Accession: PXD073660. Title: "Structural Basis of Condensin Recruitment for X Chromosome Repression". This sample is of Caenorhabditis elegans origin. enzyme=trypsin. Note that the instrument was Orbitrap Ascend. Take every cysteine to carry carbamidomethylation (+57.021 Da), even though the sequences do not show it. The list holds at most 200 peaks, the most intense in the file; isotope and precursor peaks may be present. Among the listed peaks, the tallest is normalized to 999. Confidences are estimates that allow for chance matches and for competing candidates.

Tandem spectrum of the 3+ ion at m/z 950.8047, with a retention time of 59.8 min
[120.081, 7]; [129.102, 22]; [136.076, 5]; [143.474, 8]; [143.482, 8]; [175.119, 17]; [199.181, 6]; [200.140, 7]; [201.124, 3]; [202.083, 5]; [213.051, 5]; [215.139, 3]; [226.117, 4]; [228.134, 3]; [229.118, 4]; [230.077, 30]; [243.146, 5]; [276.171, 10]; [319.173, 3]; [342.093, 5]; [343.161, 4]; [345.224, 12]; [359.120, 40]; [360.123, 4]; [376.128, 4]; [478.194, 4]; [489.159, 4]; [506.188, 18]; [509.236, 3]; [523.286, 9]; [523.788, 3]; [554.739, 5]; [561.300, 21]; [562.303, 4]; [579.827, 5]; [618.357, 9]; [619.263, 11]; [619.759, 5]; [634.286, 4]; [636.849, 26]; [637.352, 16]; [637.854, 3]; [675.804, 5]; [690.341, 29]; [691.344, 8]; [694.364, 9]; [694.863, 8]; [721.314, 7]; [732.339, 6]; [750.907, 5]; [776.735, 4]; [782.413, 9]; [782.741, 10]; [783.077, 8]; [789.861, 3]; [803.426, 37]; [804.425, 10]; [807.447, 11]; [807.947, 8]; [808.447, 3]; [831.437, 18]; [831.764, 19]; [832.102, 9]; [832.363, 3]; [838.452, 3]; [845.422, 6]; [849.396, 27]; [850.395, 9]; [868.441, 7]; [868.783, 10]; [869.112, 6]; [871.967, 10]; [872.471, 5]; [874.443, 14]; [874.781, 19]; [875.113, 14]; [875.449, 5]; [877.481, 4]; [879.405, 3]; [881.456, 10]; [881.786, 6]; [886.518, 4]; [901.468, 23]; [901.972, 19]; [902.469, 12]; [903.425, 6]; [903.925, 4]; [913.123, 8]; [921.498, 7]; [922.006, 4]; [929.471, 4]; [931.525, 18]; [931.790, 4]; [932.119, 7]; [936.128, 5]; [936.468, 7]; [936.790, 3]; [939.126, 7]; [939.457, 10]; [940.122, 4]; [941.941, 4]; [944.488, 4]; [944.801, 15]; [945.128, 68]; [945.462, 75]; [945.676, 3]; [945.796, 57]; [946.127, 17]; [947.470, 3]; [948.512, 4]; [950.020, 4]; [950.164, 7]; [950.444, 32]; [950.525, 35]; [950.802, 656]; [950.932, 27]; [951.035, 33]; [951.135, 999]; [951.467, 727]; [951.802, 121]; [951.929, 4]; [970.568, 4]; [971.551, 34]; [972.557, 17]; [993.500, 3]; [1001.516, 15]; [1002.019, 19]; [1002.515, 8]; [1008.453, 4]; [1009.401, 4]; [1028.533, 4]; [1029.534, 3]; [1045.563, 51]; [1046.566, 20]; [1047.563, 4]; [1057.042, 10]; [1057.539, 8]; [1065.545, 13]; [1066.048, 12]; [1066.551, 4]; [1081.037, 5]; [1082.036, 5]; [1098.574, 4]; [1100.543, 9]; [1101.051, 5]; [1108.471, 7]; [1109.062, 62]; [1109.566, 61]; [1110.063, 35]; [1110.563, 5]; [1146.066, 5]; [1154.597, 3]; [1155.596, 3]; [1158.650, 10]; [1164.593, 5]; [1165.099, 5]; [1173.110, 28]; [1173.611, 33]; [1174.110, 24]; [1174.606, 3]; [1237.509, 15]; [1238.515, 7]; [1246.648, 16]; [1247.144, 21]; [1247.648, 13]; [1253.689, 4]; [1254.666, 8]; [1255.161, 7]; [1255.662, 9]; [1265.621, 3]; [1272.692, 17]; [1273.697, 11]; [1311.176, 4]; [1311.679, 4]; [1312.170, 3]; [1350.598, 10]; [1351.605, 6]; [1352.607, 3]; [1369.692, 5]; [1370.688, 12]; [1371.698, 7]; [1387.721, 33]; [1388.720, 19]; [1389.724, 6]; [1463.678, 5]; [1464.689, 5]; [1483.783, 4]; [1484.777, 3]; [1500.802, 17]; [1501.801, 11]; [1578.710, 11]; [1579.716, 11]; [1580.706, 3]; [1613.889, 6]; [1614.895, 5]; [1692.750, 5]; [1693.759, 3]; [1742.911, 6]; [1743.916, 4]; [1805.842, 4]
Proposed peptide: NDEFKSQCVELIDNINKIESEGLR
How sure: 0.99
Mods: only the fixed ones | Calculated monoisotopic mass: 2849.3865 Da | Mass error: +2.0 ppm | Intensity explained: 87% | Cleavages seen: 20 of 23 | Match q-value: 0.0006 | Observed mass: 2849.392 Da
Fragment matches:
mz,ion
951.135,precursor+++ M+1
951.467,precursor+++ M+2
950.802,precursor+++
951.802,precursor+++ M+3
945.462,precursor-NH3+++ M+1
945.128,precursor-NH3+++
1109.062,y(19)++
1109.566,y(19)++ M+1
945.796,precursor-NH3+++ M+2
1045.563,y(9)
359.120,b(3)
803.426,y(7)
1110.063,y(19)++ M+2
1387.721,y(12)
1173.611,y(20)++ M+1
230.077,b(2)
690.341,y(6)
1173.110,y(20)++
636.849,y(11)++
1174.110,y(20)++ M+2
1247.144,y(21)++ M+1
561.300,y(5)
1046.566,y(9) M+1
1002.019,y(17)++ M+1
1388.720,y(12) M+1
874.781,y(22)+++ M+1
831.764,y(21)+++ M+1
506.188,b(4)
831.437,y(21)+++
931.525,y(8)
946.127,precursor-NH3+++ M+3
175.119,y(1)
1272.692,y(11)
1500.802,y(13)
1246.648,y(21)++
637.352,y(11)++ M+1
944.801,precursor-H2O+++
1237.509,b(10)
1001.516,y(17)++
875.113,y(22)+++ M+2
874.443,y(22)+++
1065.545,y(18)++
1247.648,y(21)++ M+2
1370.688,y(12)-NH3
345.224,y(3)
1066.048,y(18)++ M+1
1273.697,y(11) M+1
1501.801,y(13) M+1
619.263,b(10)++
807.447,y(14)++
1578.710,b(13)
1579.716,b(13) M+1
1057.042,y(18)-NH3++
276.171,int(FK)
1350.598,b(11)
871.967,y(15)++
804.425,y(7) M+1
1158.650,y(10)
1100.543,y(19)-NH3++
832.102,y(21)+++ M+2
523.286,y(9)++
694.364,y(12)++
691.344,y(6) M+1
807.947,y(14)++ M+1
694.863,y(12)++ M+1
1002.515,y(17)++ M+2
1057.539,y(18)-NH3++ M+1
200.140,int(NI-CO)
1108.471,b(9)
1371.698,y(12)-NH3 M+1
120.081,imm. F
1238.515,b(10) M+1
721.314,b(6)
921.498,y(16)++
1613.889,y(14)
1389.724,y(12) M+2
732.339,b(12)++
1351.605,b(11) M+1
903.425,b(15)++
1164.593,y(20)-NH3++
872.471,y(15)++ M+1
213.051,b(2)-NH3
243.146,int(NK)
1101.051,y(19)-NH3++ M+1
875.449,y(22)+++ M+3
1614.895,y(14) M+1
675.804,b(11)++
554.739,b(9)++
1463.678,b(12)
202.083,a(2)
1165.099,y(20)-NH3++ M+1
1464.689,b(12) M+1
750.907,y(13)++
619.759,b(10)++ M+1
1110.563,y(19)++ M+3
342.093,b(3)-NH3
1081.037,b(18)++
579.827,y(10)++
1692.750,b(14)
376.128,int(SQC)
478.194,a(4)
1311.176,y(22)++
1311.679,y(22)++ M+1
1483.783,y(13)-NH3
1805.842,b(15)
903.925,b(15)++ M+1
360.123,b(3) M+1
229.118,int(VE)
343.161,int(IDN)
922.006,y(16)++ M+1
489.159,b(4)-NH3
562.303,y(5) M+1
1028.533,y(9)-NH3
1047.563,y(9) M+2
1009.401,b(8)
634.286,b(5)
1066.551,y(18)++ M+2
1580.706,b(13) M+2
228.134,int(NI)
789.861,b(13)++
1352.607,b(11) M+2
1029.534,y(9)-NH3 M+1
1174.606,y(20)++ M+3
201.124,int(VE-CO)
1693.759,b(14) M+1
1312.170,y(22)++ M+2
523.788,y(9)++ M+1
808.447,y(14)++ M+2
637.854,y(11)++ M+2
1484.777,y(13)-NH3 M+1